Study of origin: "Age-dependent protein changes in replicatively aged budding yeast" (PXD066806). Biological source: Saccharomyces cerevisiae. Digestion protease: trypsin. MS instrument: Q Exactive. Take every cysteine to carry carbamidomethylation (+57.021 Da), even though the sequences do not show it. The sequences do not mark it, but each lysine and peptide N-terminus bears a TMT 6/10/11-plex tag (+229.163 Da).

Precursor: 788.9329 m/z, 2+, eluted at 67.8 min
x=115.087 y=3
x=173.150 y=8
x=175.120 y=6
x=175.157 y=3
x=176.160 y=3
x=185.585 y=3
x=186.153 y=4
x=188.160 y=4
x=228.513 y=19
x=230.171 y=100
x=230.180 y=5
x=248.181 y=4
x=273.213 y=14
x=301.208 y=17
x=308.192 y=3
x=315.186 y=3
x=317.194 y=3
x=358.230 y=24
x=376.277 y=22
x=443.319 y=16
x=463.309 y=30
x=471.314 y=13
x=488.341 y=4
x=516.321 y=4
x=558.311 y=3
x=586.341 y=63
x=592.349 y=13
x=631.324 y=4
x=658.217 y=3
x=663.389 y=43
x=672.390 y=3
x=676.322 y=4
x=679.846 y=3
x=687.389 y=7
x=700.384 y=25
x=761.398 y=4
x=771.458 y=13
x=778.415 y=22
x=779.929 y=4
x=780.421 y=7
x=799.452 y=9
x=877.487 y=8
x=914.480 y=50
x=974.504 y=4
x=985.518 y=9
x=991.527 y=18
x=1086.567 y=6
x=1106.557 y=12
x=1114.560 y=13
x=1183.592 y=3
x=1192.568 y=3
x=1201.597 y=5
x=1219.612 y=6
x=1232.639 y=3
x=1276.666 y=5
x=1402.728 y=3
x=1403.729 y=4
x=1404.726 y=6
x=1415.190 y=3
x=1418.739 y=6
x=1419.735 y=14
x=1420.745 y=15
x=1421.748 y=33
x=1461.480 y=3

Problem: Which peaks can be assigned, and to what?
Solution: y1 at 376.277 | y2 at 463.309 | y3 at 592.349 | y4 at 663.389 | y5 at 778.415 | y6 at 877.487 | y7 at 991.527 | y8 at 1106.557 | y10 at 1276.666 | b1 at 301.208 | b2 at 358.230 | b3 at 471.314 | b4 at 586.341 | b5 at 700.384 | b6 at 799.452 | b7 at 914.480 | b8 at 985.518 | b9 at 1114.560 | b10 at 1201.597 | y7-NH3 at 974.504 | b10-H2O at 1183.592 | a1 at 273.213 | a3 at 443.319 | a5 at 672.390 | a6 at 771.458 | a9 at 1086.567 | prec-H2O^2+ at 779.929 | prec-NH3^2+ at 780.421 | intact tag at 230.171

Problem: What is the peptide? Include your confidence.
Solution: {"AGLDNVDAESK": "99%"}

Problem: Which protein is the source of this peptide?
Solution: Eukaryotic translation initiation factor 2 subunit beta (SUI3, P09064), residues 103 to 113.